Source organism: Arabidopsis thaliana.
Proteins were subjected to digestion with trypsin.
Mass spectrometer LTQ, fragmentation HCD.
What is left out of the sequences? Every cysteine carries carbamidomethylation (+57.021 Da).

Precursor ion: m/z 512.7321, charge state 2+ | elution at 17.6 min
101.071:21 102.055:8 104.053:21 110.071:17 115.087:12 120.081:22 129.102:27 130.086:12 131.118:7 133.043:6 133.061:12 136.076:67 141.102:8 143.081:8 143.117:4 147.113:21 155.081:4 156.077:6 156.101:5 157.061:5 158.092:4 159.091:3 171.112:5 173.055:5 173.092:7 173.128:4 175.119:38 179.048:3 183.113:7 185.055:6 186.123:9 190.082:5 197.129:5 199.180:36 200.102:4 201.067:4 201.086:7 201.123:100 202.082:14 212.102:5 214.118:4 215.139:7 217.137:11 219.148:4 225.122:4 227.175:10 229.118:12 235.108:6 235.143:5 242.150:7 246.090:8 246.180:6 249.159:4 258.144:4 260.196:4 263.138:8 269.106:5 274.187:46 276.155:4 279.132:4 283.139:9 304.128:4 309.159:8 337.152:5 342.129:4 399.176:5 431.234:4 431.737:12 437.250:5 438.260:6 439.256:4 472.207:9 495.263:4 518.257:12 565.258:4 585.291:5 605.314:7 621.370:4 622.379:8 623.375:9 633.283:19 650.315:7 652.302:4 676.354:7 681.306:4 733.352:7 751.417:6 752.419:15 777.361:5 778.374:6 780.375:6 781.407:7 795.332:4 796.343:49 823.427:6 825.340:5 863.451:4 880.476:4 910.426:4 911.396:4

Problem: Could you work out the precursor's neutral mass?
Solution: M = (m/z − 1.00728) × 2 = 1023.450 Da.

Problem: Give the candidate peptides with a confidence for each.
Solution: DIYDEDVR
How sure: very high, 98%
Also possible: nothing close

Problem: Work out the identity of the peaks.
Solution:
102.055 → E immonium
136.076 → Y immonium
158.092 → y_1-NH3
175.119 → y_1
201.123 → a_2
229.118 → b_2
274.187 → y_2
518.257 → y_4
633.283 → y_5
796.343 → y_6

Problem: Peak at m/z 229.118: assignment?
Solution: m/z 229.118 = b_2; the first 2 residues (DI), charge 1+.

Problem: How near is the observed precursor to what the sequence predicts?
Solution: The m/z calculates to 512.7327, so the error is -1.2 ppm.